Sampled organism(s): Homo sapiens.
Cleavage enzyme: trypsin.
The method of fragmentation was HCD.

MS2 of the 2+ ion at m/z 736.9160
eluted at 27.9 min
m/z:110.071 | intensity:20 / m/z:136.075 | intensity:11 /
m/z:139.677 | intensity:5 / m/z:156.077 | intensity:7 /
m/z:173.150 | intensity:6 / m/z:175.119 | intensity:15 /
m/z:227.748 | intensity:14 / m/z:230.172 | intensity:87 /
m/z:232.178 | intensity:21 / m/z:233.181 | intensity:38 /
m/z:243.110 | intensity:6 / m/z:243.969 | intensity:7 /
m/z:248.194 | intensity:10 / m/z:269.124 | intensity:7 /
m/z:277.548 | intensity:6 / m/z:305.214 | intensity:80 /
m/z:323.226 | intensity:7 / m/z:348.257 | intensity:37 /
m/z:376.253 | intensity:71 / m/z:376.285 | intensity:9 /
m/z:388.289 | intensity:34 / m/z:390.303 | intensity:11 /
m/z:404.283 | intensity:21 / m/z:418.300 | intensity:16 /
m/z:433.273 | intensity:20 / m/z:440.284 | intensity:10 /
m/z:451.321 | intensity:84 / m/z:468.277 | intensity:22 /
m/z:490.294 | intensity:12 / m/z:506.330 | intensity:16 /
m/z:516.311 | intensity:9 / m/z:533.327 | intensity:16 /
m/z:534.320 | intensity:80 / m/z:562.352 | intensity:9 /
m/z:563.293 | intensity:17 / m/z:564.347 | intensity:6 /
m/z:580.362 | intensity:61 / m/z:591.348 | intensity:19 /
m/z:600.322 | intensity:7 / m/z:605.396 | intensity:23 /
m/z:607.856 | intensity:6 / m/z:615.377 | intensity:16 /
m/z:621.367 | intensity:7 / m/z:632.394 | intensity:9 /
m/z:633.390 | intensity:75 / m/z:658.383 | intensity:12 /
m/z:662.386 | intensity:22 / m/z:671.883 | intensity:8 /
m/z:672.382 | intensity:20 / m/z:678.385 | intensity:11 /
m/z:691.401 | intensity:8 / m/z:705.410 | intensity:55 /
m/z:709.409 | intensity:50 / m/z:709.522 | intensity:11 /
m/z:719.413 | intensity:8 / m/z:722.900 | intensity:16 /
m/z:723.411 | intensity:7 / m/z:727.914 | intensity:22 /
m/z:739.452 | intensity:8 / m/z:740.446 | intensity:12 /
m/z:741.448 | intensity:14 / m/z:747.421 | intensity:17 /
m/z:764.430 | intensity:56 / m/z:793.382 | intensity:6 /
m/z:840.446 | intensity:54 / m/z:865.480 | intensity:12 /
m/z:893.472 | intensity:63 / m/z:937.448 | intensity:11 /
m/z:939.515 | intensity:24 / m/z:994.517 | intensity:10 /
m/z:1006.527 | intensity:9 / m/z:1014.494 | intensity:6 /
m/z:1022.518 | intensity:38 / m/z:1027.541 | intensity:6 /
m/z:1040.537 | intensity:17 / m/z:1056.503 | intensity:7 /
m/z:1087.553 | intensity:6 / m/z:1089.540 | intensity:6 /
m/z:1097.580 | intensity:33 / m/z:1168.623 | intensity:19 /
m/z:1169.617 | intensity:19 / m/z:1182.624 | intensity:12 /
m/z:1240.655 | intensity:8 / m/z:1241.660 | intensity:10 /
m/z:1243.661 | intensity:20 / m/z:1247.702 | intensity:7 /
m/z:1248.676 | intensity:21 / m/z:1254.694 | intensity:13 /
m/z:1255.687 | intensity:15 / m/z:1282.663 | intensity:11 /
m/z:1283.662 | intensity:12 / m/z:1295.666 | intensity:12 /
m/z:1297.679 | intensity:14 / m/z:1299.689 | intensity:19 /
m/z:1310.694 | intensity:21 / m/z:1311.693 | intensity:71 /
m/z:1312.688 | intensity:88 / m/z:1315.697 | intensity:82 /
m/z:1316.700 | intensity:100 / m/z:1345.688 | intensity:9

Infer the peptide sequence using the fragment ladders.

The uncharged mass of the precursor at m/z 736.9160 (2+) is 1471.817 Da.

y fragments, read from the C-terminus, starting with one water and one proton (19.018):
y1 451.321: +432.303 = K(+304.21)
y2 580.362: +129.041 = E
y3 709.409: +129.047 = E
y4 840.446: +131.037 = M
y5 939.515: +99.069 = V
y7 1097.580: +158.065 = a gap that could be A + S, or G + T
Subtract the last y ion from the whole peptide (MH+): 375.24 = A with the terminal +304.21

b series read N-terminus first; origin at a proton (1.007):
b1 376.253: +375.246 = A with the terminal +304.21
b2 433.273: +57.020 = G
b3 534.320: +101.047 = T
b4 633.390: +99.070 = V
b5 764.430: +131.040 = M
b6 893.472: +129.042 = E
b7 1022.518: +129.046 = E
From the end of the b ladder to the whole peptide (MH+, less water): 432.30 = K(+304.21)

Peptide: [+304.2071]-AGTVMEEK[+304.2071] | calculated mass: 1471.820 Da.

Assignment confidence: high, 99%
Annotated peaks: y1 at 451.32, y2 at 580.36, y3 at 709.41, y4 at 840.45, y5 at 939.52, y7 at 1097.58, b1 at 376.25, b2 at 433.27, b3 at 534.32, b4 at 633.39, b5 at 764.43, b6 at 893.47, b7 at 1022.52, y2-H2O at 562.35, y3-H2O at 691.40, b3-H2O at 516.31, b4-H2O at 615.38, a1 at 348.26, a3 at 506.33, a4 at 605.40, a6 at 865.48, a7 at 994.52, prec-H2O++ at 727.91, tag ion at 305.21